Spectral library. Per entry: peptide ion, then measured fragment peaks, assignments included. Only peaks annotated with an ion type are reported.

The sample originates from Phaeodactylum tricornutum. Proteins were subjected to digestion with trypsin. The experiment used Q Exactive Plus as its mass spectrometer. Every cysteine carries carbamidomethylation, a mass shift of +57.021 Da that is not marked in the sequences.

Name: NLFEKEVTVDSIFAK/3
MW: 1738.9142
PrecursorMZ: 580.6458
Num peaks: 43
120.081 53 imm(F)
129.102 63 y1-H2O
130.086 14 y1-NH3
147.112 18 y1
183.112 29 y3++
200.139 100 a2
201.123 19 y2-NH3
203.065 4 int(DS)
215.102 3 int(VD)
218.149 20 y2
228.134 17 b2
229.118 4 int(EV)
233.164 5 int(LF-CO)
240.133 17 int(EK-H2O)
249.122 7 int(FE-CO)
258.143 8 int(EK)
261.159 4 int(LF)
277.117 6 int(FE)
298.139 9 int(TVD-H2O)
316.148 9 int(TVD)
348.193 5 y3-NH3
365.217 32 y3
369.176 4 int(EKE-H2O)
375.201 8 b3
387.183 5 int(EKE)
405.213 4 int(FEK)
458.260 3 int(KEVT)
463.217 4 int(DSIF)
478.302 7 y4
504.245 3 b4
534.254 12 int(FEKE)
565.334 16 y5
618.844 6 y11++
619.345 6 y11++ isotope
680.359 41 y6
743.371 4 b6-H2O
744.359 5 b6-NH3
761.381 11 b6
779.429 16 y7
880.475 20 y8
979.547 12 y9
1108.585 11 y10
1236.679 4 y11
ID confidence: 0.99

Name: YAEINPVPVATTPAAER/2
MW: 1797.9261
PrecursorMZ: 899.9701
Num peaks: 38
136.075 14 imm(Y)
169.133 11 int(PV-CO)
175.118 8 y1
197.128 12 int(PV)
201.086 5 int(AE)
207.112 13 a2
212.102 4 int(NP)
215.138 3 int(EI-CO)
225.123 3 int(EI-H2O)
228.134 6 int(IN)
235.107 30 b2
243.133 3 int(EI)
268.164 3 int(PVA)
311.170 9 int(NPV)
314.170 3 int(AEI)
336.153 3 a3
339.162 4 int(EIN-H2O)
357.176 3 int(EIN)
364.149 35 b3
428.213 3 int(AEIN)
449.240 5 y9-H2O++
477.234 5 b4
506.773 5 y10++
526.260 3 y5-NH3
543.286 9 y5
574.247 5 b5-NH3
591.273 6 b5
644.331 4 y6
671.304 2 b6-NH3
688.333 3 b6
745.384 5 y7
787.388 4 b7
816.417 10 y8
915.487 2 y9
1012.539 100 y10
1208.660 65 y12
1322.703 20 y13
1435.783 2 y14
ID confidence: 0.99

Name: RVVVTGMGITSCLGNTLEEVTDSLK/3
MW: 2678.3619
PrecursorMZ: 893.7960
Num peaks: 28
187.144 16 int(IT-CO)
197.127 11 int(IT-H2O)
201.122 24 int(VT)
203.065 10 int(DS)
215.138 20 int(IT)
216.097 17 int(NT)
243.133 21 int(LE)
347.231 13 y3
454.311 24 b4
462.255 18 y4
507.790 52 b10++
555.361 15 b5
559.279 11 y10-NH3++
563.299 52 y5
612.381 16 b6
662.371 15 y6
743.421 20 b7
791.403 16 y7
800.442 100 b8
913.523 67 b9
920.453 69 y8
1014.581 17 b10
1033.527 58 y9
1134.603 16 y10
1248.637 18 y11
1261.619 21 b12
1305.652 87 y12
1665.802 15 y15
ID confidence: 0.99

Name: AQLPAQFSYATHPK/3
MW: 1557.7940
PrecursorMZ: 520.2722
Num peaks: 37
110.071 24 imm(H)
120.081 60 imm(F)
129.102 27 y1-H2O
130.086 7 y1-NH3
136.075 62 imm(Y)
141.102 22 int(PA-CO)
147.112 13 y1
169.096 22 int(PA)
172.107 7 a2
183.076 44 b2-NH3
183.148 8 int(LP-CO)
200.102 100 b2
211.143 7 int(LP)
226.154 9 y2-H2O
239.113 5 int(TH)
244.165 45 y2
282.181 5 int(LPA)
297.155 43 int(PAQ)
310.149 8 int(ATH)
313.185 12 b3
381.223 11 y3
410.239 7 b4
444.221 6 int(PAQF)
473.212 6 int(YATH)
482.270 9 y4
530.762 5 y9-H2O++
531.257 8 y9-NH3++
553.307 20 y5
609.333 5 b6
623.812 11 y11++
680.353 5 y12++
716.369 19 y6
803.400 26 y7
950.469 22 y8
1061.502 7 y9-NH3
1078.524 6 y9
1149.566 10 y10
ID confidence: 0.99

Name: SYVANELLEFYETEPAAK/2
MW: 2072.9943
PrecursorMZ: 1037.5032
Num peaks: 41
143.117 12 int(VA-CO)
147.112 8 y1
169.097 8 int(PA)
171.112 8 int(VA)
186.087 5 int(AN)
200.138 4 y2-H2O
201.123 10 y2-NH3
215.139 5 int(EL-CO)
216.097 4 int(NE-CO)
218.149 16 y2
223.107 50 a2
240.133 12 int(PAA)
243.133 4 int(EL)
244.091 16 int(NE)
251.102 58 b2
315.129 12 int(ANE)
332.160 4 b3-H2O
339.166 4 int(NEL-H2O)
350.172 25 b3
357.177 13 int(NEL)
386.239 100 y4
414.198 5 int(VANE)
421.209 4 b4
428.213 5 int(ANEL)
497.272 9 y5-H2O
515.280 4 y5
518.226 11 b5-NH3
616.327 21 y6
646.281 5 b6-H2O
647.268 12 b6-NH3
664.291 10 b6
745.366 14 y7
908.434 24 y8
1055.505 29 y9
1166.535 5 y10-H2O
1184.543 28 y10
1297.629 33 y11
1410.709 17 y12
1539.756 5 y13
1653.792 8 y14
1724.829 9 y15
ID confidence: 0.99